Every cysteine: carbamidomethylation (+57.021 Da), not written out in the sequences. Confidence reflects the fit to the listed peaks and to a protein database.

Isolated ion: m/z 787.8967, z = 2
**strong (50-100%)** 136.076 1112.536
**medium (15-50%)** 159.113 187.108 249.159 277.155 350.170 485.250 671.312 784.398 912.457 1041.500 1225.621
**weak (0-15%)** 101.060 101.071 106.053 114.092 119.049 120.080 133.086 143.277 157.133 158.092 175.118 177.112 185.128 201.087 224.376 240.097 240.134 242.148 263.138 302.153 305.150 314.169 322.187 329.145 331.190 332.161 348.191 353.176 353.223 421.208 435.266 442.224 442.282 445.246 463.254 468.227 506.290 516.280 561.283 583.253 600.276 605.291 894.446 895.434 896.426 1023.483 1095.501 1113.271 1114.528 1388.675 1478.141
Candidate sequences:
* SVYIAEQLADYFR (confidence 0.99)
Elemental formula: C73H107N17O22
Calculated mass: 1573.7777 Da
Precursor error: +0.8 ppm
Intensity explained: 87%
Bond coverage: 11 of 12
Residues the ladder does not order: S1-V2
Annotated peaks: 136.076 Imm-Y; 1112.536 y9+; 350.170 b3+; 485.250 y3+; 249.159 int YI-CO; 187.108 b2+; 159.113 a2+; 1041.500 y8+; 671.312 y5+; 784.398 y6+; 1225.621 y10+; 912.457 y7+; 277.155 int YI; 175.118 y1+; 600.276 y4+; 895.434 y7-NH3+; 329.145 int AEQ; 322.187 y2+; 1388.675 y11+; 348.191 int YIA; 463.254 b4+; 185.128 int IA; 332.161 b3-H2O+; 201.087 int AE; 120.080 Imm-F; 314.169 int IAE; 1023.483 y8-H2O+; 1095.501 y9-NH3+; 101.071 Imm-Q; 158.092 y1-NH3+; 894.446 y7-H2O+; 516.280 b5-H2O+; 242.148 int QL; 157.133 int IA-CO; 445.246 b4-H2O+; 263.138 int VY; 468.227 y3-NH3+; 583.253 y4-NH3+

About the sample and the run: Proteins were subjected to digestion with trypsin. MS/MS on Q Exactive HF, fragmentation by HCD.